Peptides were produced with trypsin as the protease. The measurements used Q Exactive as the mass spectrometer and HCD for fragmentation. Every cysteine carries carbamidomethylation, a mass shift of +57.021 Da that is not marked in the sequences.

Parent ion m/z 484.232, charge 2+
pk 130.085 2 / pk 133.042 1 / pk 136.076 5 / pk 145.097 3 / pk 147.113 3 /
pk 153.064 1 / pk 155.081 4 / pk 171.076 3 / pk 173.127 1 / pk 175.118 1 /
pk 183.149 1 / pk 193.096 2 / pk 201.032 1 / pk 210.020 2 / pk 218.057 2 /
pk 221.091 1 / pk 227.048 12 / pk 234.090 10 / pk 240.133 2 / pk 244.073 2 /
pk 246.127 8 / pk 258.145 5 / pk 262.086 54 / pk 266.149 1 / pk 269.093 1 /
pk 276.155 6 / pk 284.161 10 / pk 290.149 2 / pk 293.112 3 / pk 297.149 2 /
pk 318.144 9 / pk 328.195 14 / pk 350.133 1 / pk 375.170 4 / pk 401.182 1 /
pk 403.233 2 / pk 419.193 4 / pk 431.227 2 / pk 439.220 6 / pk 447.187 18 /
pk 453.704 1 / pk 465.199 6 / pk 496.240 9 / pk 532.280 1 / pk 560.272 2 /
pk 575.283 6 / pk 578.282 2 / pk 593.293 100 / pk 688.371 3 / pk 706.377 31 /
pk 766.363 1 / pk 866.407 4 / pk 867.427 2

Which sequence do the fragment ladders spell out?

Neutral mass 966.449 Da (precursor m/z 484.232, 2+).

The y-ion series, read from the C-terminus, with a start of 19.018 (water plus a proton):
y1 147.113: +128.095 = K
y2 276.155: +129.042 = E
y3 439.220: +163.065 = Y
y4 496.240: +57.020 = G
y5 593.293: +97.053 = P
y6 706.377: +113.084 = L/I
y7 866.407: +160.030 = C(+57.02)
Difference between MH+ and the last y ion: 101.05 = T

Reading the b ions from the N-terminus, with a proton (1.007) as the start:
b2 262.086: +261.079 = perhaps C(+57.02) + T, or M(+15.99) + N (order unknown)
b3 375.170: +113.084 = L/I

For the matched peptide, TCIPGYEK, the calculated mass is 966.448 Da. Telling L from I takes more than these masses.

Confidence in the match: near certain
Peak identities: y1-17 (130.085) | imm(C(cam)) (133.042) | imm(Y) (136.076) | y1 (147.113) | PG internal (155.081) | GY-28 internal (193.096) | GY internal (221.091) | a2 (234.090) | b2-18 (244.073) | y2-18 (258.145) | b2 (262.086) | y2 (276.155) | YE internal (293.112) | y5^2+ (297.149) | PGY internal (318.144) | GYE internal (350.133) | b3 (375.170) | IPGY internal (431.227) | y3 (439.220) | PGYE internal (447.187) | y4 (496.240) | y5-18 (575.283) | y5 (593.293) | y6-18 (688.371) | y6 (706.377) | y7 (866.407)